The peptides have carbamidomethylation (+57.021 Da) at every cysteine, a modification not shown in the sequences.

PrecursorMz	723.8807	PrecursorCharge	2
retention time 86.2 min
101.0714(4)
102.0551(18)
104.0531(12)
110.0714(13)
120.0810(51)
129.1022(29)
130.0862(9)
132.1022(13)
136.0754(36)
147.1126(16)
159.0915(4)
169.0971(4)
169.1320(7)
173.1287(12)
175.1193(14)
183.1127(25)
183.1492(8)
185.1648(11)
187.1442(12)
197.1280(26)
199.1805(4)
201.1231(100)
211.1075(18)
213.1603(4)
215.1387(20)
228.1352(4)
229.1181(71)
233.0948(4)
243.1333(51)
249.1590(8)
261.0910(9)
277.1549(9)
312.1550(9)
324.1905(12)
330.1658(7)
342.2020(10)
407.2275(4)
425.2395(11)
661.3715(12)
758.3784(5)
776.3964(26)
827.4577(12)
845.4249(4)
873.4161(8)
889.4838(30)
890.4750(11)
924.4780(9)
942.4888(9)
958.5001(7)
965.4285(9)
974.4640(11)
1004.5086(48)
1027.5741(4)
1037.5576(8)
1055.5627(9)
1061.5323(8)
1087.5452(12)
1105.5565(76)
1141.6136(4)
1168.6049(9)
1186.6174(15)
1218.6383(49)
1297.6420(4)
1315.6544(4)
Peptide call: EVLTDIDRLMEI
Reliability: 0.99
Also possible: n/a
Modifications: none
Molecular formula: C62H107N15O22S
Mass error: +2.3 ppm
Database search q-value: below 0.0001
From protein: Translation initiation factor eIF2B subunit gamma (100117574, A0A7M6W5N7)
Species: Nasonia vitripennis
Measured neutral mass: 1445.747 Da
Residues whose order the peaks leave open: E1-V2, L9-M10
Fragment annotation: 102.0551 a_1, 104.0531 immonium M, 132.1022 y_1, 185.1648 int. VL-CO, 187.1442 int. LT-CO, 197.1280 int. LT-H2O, 201.1231 a_2, 211.1075 b_2-H2O, 213.1603 int. VL, 215.1387 int. LT, 229.1181 b_2, 233.0948 int. ME-CO, 243.1333 y_2-H2O, 261.0910 int. ME, 312.1550 int. LTD-H2O, 324.1905 b_3-H2O, 330.1658 int. LTD, 342.2020 b_3, 425.2395 b_4-H2O, 661.3715 y_5, 776.3964 y_6, 889.4838 y_7, 924.4780 b_8-H2O, 942.4888 b_8, 1004.5086 y_8, 1037.5576 b_9-H2O, 1087.5452 y_9-H2O, 1105.5565 y_9, 1168.6049 b_10-H2O, 1186.6174 b_10, 1218.6383 y_10, 1297.6420 b_11-H2O, 1315.6544 b_11

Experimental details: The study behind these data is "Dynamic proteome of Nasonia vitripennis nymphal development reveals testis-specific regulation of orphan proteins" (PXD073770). Sample: Nasonia vitripennis. Enzyme used for proteolysis: trypsin. Instrument for these spectra: Q Exactive HF.